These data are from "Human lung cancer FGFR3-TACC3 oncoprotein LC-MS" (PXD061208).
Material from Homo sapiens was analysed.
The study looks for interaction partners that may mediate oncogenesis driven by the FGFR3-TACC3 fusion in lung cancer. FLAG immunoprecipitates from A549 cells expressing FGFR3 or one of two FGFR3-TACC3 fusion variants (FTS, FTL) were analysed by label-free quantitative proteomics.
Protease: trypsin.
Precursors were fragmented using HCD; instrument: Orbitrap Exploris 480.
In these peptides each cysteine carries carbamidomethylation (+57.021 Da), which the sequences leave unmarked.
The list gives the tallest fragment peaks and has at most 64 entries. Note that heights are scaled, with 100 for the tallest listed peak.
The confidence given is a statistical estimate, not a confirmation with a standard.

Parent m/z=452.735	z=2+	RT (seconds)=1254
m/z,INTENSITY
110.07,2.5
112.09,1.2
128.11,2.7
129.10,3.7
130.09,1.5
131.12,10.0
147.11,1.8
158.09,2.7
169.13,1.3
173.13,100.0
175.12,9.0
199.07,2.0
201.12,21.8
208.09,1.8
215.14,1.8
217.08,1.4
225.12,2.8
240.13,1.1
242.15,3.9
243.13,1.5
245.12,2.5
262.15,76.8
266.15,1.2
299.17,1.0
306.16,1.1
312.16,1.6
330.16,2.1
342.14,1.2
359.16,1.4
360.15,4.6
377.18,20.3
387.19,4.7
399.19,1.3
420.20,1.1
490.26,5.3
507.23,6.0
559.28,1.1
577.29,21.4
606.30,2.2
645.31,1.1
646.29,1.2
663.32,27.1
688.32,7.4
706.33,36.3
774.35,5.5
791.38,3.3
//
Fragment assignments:
ion	m/z
y1 +R	175.12
y2 +M	306.16
y3 +N	420.20
y4 +S	507.23
y5 +V	606.30
y6 +G	663.32
y7 +Q	791.38
b2 +LQ	242.15
b3 +G	299.17
y1-NH3	158.09
y6-H2O	645.31
y6-NH3	646.29
y7-NH3	774.35
y7-H2O(2+)	387.19
b2-NH3	225.12
Imm-R-NH3	112.09
Best match: LQGVSNMR
Match probability: 99%
Modified residues: none
Calculated mass: 903.4596 Da
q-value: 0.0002
Source protein: Rapamycin-insensitive companion of mTOR (RICTOR, Q6R327)
Residues: 48-55
Measured neutral mass: 903.455 Da